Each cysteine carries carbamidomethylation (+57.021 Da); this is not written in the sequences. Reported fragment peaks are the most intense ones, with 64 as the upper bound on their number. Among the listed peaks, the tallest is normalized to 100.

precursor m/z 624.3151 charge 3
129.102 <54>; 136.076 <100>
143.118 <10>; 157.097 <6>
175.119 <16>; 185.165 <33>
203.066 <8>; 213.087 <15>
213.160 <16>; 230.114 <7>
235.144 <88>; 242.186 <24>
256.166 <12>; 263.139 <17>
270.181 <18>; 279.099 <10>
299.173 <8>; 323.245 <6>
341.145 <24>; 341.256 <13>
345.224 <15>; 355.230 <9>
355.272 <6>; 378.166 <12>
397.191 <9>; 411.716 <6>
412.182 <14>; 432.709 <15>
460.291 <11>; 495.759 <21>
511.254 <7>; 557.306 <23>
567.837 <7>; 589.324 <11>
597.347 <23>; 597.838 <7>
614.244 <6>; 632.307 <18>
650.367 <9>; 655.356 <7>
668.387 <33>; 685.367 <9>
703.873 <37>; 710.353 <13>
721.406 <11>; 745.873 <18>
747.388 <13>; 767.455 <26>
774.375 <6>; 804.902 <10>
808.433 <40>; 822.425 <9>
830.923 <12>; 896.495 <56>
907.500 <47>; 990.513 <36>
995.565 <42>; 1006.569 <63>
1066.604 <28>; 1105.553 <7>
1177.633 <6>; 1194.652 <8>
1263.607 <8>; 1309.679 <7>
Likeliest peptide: VYDSPDQAVEVAHTALR
P(correct): 99%
Modified residues: none
Formula: C81H127N23O28
Theoretical neutral mass: 1869.9221 Da
Precursor mass error: +0.7 ppm
Bond coverage: 13 of 16
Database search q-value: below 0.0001
Source protein: Adenosine deaminase (Adenosine aminohydrolase) (FRAAL6786, Q0RAY1)
Measured neutral mass: 1869.923 Da
Marked peaks: imm(Y) (136.076), a2 (235.144), y8 (896.495), y9 (995.565), y13 2+ (703.873), y6 (668.387), y10 (1066.604), y7 (767.455), int(PDQ) (341.145), y5 (597.347), b2 (263.139), y1 (175.119), int(PD) (213.087), int(PDQA) (412.182), y14 2+ (747.388), b3 (378.166), y11-NH3 2+ (589.324), y4 (460.291), int(YD) (279.099), y15 2+ (804.902), y6-H2O (650.367), y11 (1194.652), y5 2+ (299.173), int(DS) (203.066), y12 2+ (655.356), y12 (1309.679), int(PDQAV) (511.254), y11 2+ (597.838), y11-NH3 (1177.633)
Probable second peptide in the scan: LVGIAGVSADPAHQPDIGR [z=3] - b2 (213.160), b3 (270.181), y3 (345.224), y5 (557.306), y6 (685.367), y7 (822.425), y9 (990.513), y12 (1263.607)

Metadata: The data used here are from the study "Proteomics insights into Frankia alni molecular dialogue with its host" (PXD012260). Organism of origin: Frankia alni ACN14a. The proteins underwent trypsin digestion. Acquired on Q Exactive.